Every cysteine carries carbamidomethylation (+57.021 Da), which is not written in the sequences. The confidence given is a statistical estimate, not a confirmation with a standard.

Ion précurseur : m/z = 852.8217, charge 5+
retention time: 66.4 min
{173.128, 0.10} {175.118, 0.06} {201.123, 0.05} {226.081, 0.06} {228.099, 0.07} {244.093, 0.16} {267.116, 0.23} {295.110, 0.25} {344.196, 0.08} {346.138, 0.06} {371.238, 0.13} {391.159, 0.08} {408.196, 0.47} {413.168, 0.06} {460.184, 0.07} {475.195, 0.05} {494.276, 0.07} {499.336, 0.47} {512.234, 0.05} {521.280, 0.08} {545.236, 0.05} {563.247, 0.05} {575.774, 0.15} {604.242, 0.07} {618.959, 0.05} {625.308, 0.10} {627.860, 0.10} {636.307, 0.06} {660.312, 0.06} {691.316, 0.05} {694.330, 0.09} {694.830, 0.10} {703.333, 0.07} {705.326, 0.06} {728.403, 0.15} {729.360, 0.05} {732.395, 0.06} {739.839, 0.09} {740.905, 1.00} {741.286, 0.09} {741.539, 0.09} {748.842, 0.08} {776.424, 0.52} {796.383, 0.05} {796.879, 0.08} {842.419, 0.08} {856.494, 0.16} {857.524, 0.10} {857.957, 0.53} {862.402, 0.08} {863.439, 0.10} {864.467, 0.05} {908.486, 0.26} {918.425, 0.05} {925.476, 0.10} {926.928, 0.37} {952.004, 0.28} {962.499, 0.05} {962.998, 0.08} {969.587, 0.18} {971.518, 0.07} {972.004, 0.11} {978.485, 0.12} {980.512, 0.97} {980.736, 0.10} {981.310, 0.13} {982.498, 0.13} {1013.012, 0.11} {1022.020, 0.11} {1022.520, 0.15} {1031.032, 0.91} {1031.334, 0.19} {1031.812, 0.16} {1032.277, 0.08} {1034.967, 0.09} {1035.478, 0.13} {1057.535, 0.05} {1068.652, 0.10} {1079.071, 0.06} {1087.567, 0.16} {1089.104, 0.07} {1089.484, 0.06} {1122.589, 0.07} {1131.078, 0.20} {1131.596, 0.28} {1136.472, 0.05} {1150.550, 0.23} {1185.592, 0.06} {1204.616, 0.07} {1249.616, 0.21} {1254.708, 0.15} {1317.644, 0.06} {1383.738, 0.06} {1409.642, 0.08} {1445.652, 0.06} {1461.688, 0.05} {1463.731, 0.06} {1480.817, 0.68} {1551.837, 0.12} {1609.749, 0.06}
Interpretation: M(ox)FIIDKVDGDVCSLNEFSITGSTYAPEGEVLKNDKPVR, very strong, 99%
Modifications: oxidation on M1
Elemental formula: C186H295N47O63S2
Mass error: -1.1 ppm
Protein: Sarcoplasmic/endoplasmic reticulum calcium ATPase 1 (Atp2a1, Q8R429)
Protein positions: 366-403
Taxon: Mus musculus
Measured neutral mass: 4259.072 Da
Order not shown by the fragments: M1-F2, K6-D8, G9-D10, G28-E29, N33-D34, P36-V37
Peak assignments:
- 175.118: y1
- 371.238: y3
- 499.336: y4
- 728.403: y6
- 856.494: y7
- 969.587: y8
- 1068.652: y9
- 1254.708: y11
- 627.860: y11++
- 1383.738: y12
- 1480.817: y13
- 740.905: y13++
- 494.276: y13+++
- 1551.837: y14
- 776.424: y14++
- 857.957: y15++
- 908.486: y16++
- 952.004: y17++
- 980.512: y18++
- 1031.032: y19++
- 1087.567: y20++
- 1131.078: y21++
- 1204.616: y22++
- 295.110: b2
- 408.196: b3
- 521.280: b4
- 636.307: b5
- 978.485: b8
- 1150.550: b10
- 575.774: b10++
- 1249.616: b11
- 625.308: b11++
- 1409.642: b12
- 705.326: b12++
- 748.842: b13++
- 1609.749: b14
- 862.402: b15++
- 926.928: b16++
- 732.395: y13-NH3++
- 971.518: y18-H2O++
- 972.004: y18-NH3++
- 1022.020: y19-H2O++
- 1022.520: y19-NH3++
- 1079.071: y20-NH3++
- 1122.589: y21-NH3++
- 1317.644: y24-NH3++
- 344.196: b3-CH4SO
- 739.839: b13-H2O++
- 796.383: b14-H2O++
- 796.879: b14-NH3++
- 918.425: b16-NH3++
- 1034.967: b18-H2O++
- 1035.478: b18-NH3++
- 267.116: a2
- 173.128: internal-SL-CO
- 201.123: internal-SL
- 226.081: internal-NE-H2O
- 244.093: internal-NE
- 391.159: internal-NEF
- 413.168: internal-PEGE
- 475.195: internal-CSLN
- 512.234: internal-PEGEV

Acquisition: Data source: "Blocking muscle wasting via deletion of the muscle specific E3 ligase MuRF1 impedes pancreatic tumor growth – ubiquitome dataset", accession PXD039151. Origin (species): Mus musculus. Recorded for this sample: material: tibialis anterior muscle (pooled); extract: diGly (K-ε-GG) ubiquitin remnant peptide enrichment. The proteins underwent trypsin digestion. Setup: Orbitrap Fusion Lumos, HCD.